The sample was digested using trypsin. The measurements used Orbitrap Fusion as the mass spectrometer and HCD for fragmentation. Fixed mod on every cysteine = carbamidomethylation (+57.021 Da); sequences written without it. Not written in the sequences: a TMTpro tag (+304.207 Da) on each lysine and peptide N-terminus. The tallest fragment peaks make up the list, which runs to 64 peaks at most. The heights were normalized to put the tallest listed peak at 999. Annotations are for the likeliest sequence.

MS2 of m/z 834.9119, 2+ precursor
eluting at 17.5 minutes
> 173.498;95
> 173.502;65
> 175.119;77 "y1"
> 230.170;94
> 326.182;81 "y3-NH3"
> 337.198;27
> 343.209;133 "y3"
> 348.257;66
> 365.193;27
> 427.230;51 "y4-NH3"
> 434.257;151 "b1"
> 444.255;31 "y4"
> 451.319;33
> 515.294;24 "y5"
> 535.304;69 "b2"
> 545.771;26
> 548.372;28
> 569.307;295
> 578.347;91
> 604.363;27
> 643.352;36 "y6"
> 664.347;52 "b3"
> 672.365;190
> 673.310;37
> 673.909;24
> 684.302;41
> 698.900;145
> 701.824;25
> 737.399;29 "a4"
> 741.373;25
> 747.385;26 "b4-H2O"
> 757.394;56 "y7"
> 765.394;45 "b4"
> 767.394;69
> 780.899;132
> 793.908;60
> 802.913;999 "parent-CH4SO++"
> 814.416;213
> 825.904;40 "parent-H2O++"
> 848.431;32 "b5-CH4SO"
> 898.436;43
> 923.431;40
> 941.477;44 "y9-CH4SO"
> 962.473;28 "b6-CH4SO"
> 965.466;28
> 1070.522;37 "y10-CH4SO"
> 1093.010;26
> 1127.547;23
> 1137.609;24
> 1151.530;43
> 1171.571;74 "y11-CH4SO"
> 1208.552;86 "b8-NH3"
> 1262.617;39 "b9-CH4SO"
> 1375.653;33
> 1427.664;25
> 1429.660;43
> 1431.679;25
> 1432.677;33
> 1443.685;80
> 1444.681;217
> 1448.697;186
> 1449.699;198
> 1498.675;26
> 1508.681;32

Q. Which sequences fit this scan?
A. ETETM(ox)NQATPAR
ID confidence: 0.99